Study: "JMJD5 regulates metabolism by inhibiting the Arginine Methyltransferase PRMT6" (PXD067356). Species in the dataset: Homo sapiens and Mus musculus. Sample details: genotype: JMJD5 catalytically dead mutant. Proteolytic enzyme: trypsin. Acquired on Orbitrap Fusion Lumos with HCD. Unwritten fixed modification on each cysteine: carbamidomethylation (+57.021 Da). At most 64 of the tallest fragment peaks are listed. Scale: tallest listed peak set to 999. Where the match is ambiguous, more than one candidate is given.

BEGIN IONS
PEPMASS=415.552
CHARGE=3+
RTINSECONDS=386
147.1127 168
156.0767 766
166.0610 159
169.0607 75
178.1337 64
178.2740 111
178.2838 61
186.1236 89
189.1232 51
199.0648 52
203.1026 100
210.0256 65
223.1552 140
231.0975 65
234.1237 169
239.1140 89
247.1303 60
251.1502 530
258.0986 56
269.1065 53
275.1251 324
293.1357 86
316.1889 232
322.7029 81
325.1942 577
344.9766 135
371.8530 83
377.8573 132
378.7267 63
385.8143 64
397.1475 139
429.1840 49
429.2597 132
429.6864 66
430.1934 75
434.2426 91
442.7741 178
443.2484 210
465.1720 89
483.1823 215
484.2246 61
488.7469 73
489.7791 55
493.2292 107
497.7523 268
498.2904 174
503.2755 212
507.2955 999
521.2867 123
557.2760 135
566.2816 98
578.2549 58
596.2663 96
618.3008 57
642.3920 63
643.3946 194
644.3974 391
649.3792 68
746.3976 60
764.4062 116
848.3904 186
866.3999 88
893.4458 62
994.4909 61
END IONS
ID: LHTEDSRMKK - high
Modifications: none; Elemental formula: C51H89N17O17S; Share of listed intensity explained: 34%; Source protein: Outer kinetochore KNL1 complex subunit KNL1 (KNL1, Q8NG31); Protein positions: 214-223; Observed mass: 1243.634 Da; Order not shown by the fragments: S6-K9
Ions assigned: [(147.1127, "y1"), (223.1552, "a2"), (251.1502, "b2"), (316.1889, "y5-18^2"), (325.1942, "y5^2"), (377.8573, "y9^3"), (483.1823, "int. HTED"), (488.7469, "y8-18^2"), (497.7523, "y8^2"), (503.2755, "int. SRMK"), (557.2760, "y9-18^2"), (566.2816, "y9^2"), (578.2549, "b5-18"), (596.2663, "b5"), (649.3792, "y5"), (746.3976, "y6-18"), (764.4062, "y6"), (893.4458, "y7"), (994.4909, "y8")]